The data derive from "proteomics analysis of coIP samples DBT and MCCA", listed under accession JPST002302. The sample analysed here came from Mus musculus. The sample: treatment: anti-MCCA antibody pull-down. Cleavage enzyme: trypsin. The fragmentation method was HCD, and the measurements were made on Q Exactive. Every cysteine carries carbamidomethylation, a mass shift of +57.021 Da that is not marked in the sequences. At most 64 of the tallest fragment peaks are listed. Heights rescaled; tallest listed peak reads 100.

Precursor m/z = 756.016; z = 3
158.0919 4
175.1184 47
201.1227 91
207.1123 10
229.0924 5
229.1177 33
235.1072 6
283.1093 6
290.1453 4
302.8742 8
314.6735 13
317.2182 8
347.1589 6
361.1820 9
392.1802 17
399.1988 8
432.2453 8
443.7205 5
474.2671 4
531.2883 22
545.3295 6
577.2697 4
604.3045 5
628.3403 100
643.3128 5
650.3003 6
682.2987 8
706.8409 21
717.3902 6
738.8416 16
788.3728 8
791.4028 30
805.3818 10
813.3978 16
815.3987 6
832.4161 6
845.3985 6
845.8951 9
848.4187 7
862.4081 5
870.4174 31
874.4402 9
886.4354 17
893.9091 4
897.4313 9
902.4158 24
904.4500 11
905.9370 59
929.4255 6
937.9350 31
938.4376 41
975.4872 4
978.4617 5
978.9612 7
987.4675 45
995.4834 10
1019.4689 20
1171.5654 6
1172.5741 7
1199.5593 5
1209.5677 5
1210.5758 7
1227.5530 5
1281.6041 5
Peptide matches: not identified